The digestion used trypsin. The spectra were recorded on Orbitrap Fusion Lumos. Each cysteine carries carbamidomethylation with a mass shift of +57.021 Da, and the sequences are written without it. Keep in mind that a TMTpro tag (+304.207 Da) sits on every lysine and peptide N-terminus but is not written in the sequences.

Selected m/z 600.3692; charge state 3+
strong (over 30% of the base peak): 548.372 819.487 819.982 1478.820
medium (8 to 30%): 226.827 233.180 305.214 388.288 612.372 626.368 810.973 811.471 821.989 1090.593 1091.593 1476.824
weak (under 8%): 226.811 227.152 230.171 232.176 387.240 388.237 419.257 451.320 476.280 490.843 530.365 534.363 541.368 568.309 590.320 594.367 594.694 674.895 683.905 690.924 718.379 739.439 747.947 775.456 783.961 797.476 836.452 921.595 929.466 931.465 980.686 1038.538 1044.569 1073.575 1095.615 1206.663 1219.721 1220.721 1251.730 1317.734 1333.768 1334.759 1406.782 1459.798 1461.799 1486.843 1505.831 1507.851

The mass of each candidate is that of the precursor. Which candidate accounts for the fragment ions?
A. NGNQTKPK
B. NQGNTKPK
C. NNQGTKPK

NGNQTKPK, listed as A.

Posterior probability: 0.99
Peak labels:
451.320: y1
548.372: y2
980.686: y3
490.843: y3++
541.368: y4++
690.924: y7++
419.257: b1
476.280: b2
590.320: b3
718.379: b4
1251.730: b6
626.368: b6++
674.895: b7++
530.365: y2-H2O
594.367: precursor-H2O+++
594.694: precursor-NH3+++
305.214: intact tag